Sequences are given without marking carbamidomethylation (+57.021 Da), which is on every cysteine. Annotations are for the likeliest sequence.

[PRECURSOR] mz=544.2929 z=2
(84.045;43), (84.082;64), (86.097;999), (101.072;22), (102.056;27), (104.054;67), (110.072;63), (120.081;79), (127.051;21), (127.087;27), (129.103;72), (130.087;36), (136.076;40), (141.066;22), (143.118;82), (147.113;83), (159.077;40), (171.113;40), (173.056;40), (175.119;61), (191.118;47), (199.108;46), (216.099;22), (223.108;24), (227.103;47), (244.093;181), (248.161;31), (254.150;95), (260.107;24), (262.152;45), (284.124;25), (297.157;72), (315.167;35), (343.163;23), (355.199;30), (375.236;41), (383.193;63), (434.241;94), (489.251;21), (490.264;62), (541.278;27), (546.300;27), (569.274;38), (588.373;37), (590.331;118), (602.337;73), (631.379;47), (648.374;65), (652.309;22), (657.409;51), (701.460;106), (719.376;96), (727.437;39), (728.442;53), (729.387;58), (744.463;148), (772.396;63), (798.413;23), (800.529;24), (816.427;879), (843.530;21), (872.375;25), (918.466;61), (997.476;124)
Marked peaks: 147.113 y1, 248.161 y2, 434.241 y3, 590.331 y5, 719.376 y6, 816.427 y7, 159.077 b2, 129.103 y1-H2O, 130.087 y1-NH3, 798.413 y7-H2O, 141.066 b2-H2O, 254.150 b3-H2O, 199.108 int. PE-CO, 227.103 int. PE, 284.124 int. PEG, 383.193 int. PEGV, 569.274 int. PEGVW, 84.045 E-H2O immonium, 84.082 K-NH3 immonium, 86.097 L/I immonium, 102.056 E immonium
ID: ASIPEGVWTK, confident, 99%
Modified residues: none | Chemical formula: C50H78N12O15 | Matched intensity: 57% | Cleavages seen: 7 of 9 | Residues whose order the peaks leave open: A1-S2, G6-V7

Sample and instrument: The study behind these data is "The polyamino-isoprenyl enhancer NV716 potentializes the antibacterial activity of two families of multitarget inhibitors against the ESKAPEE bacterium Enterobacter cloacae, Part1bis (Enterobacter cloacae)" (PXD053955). Sample origin: Enterobacter cloacae. Sample details: strain: ATCC 23355; material: cell lysate; extract: streptavidin enrichment of click-labelled proteins. Proteolytic enzyme: trypsin. Acquisition was done on Q Exactive Plus. These are deconvoluted peaks, so an ion of higher charge, the precursor included, can appear at its 1+ m/z.